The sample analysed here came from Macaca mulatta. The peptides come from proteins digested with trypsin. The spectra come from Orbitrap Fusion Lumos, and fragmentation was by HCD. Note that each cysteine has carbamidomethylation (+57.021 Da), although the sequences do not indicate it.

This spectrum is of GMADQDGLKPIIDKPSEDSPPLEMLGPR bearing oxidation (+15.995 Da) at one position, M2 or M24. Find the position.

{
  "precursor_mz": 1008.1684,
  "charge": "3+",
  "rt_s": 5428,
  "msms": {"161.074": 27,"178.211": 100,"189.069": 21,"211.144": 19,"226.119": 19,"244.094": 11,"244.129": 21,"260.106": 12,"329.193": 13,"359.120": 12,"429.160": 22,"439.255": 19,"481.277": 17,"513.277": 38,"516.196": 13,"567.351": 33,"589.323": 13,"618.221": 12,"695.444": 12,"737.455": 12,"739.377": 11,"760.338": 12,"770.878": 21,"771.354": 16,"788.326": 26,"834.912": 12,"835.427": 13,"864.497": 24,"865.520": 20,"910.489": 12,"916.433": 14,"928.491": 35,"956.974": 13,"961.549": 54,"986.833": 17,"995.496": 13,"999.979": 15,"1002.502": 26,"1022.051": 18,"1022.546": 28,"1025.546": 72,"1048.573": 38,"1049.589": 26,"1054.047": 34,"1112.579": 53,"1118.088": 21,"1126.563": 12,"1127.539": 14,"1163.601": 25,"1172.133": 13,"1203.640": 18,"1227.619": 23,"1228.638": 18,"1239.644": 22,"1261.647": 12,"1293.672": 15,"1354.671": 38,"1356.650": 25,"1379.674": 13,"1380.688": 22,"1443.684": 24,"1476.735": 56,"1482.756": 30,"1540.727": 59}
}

The assignment to M24 agrees with y9 at 1025.546, y10 at 1112.579 and y14 at 1540.727, while the assignment to M2 does not. The answer is M24, corresponding to GMADQDGLKPIIDKPSEDSPPLEM[Oxidation]LGPR.

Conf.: 99%
Fragment annotation:
329.193 y3
589.323 y5
928.491 y8
1025.546 y9
513.277 y9^2+
1112.579 y10
1227.619 y11
1356.650 y12
1443.684 y13
1540.727 y14
770.878 y14^2+
834.912 y15^2+
1054.047 y19^2+
1118.088 y20^2+
189.069 b2
260.106 b3
618.221 b6
788.326 b8
916.433 b9
1126.563 b11
1239.644 b12
1354.671 b13
1482.756 b14
864.497 y8-64
910.489 y8-18
961.549 y9-64
481.277 y9-64^2+
1163.601 y11-64
1476.735 y14-64
1022.051 y19-64^2+
161.074 a2
986.833 p-64^3+
1002.502 p-17^3+
211.144 internal-PI
244.094 internal-DQ
244.129 internal-DK
359.120 internal-DQD
429.160 internal-PSED
439.255 internal-PIID
516.196 internal-PSEDS
567.351 internal-PIIDK
1022.546 y19-64^2+ isotope